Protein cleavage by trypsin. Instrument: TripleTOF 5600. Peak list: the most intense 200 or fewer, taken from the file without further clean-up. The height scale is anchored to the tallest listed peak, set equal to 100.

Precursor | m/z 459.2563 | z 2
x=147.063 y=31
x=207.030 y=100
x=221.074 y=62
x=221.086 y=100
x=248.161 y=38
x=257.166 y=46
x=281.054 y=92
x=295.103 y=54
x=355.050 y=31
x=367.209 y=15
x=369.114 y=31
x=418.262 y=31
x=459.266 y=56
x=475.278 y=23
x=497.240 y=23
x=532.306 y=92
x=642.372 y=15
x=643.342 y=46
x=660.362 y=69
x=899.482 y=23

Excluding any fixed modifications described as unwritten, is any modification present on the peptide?
No reportable modification.

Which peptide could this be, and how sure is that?
GTVQGGGLTK, firm, 99%

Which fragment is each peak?
y2+ 248.161; y4+ 418.262; y5+ 475.278; y6+ 532.306; y7-NH3+ 643.342; y7+ 660.362

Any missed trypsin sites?
Missed cleavages: none.

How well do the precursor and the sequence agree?
The calculated m/z comes out at 459.2562, for an error of +0.3 ppm.